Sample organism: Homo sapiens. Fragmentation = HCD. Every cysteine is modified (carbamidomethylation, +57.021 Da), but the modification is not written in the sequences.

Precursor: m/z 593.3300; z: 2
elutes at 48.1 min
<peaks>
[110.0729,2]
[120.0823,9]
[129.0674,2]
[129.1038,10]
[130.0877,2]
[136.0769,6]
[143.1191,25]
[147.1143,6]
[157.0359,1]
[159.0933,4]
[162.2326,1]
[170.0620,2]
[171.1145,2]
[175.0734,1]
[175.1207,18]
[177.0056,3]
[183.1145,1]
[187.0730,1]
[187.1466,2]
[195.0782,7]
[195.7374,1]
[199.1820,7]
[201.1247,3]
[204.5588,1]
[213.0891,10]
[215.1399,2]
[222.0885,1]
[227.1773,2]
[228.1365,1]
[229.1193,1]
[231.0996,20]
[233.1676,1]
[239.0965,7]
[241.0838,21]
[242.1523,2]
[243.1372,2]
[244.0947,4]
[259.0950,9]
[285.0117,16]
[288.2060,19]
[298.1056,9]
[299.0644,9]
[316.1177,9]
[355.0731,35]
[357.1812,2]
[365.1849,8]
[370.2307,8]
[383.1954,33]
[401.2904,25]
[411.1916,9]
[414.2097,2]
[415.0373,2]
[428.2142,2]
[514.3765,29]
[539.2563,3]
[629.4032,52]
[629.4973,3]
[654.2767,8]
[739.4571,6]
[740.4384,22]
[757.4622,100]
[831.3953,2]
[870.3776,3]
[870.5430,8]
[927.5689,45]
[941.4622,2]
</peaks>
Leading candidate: EEGIQDIILR - 0.99
PTMs: none; Formula: C51H88N14O18; Backbone bonds with an ion: 8 of 9; Taxon: Homo sapiens; Precursor neutral mass: 1184.645 Da; Residues the ladder does not order: none
Annotation:
- y1, 175.1207
- y2, 288.2060
- y3, 401.2904
- y4, 514.3765
- y5, 629.4032
- y6, 757.4622
- y7, 870.5430
- y8, 927.5689
- b2, 259.0950
- b3, 316.1177
- y6-H2O, 739.4571
- y6-NH3, 740.4384
- y6-H2O 2+, 370.2307
- b2-H2O, 241.0838
- b3-H2O, 298.1056
- b4-H2O, 411.1916
- b5-H2O, 539.2563
- b6-H2O, 654.2767
- a2, 231.0996
- internal GI-CO, 143.1191
- internal GI, 171.1145
- internal EG, 187.0730
- internal II-CO, 199.1820
- internal DI-CO, 201.1247
- internal II, 227.1773
- internal DI, 229.1193
- internal IQ, 242.1523
- internal QD, 244.0947
- internal IQD, 357.1812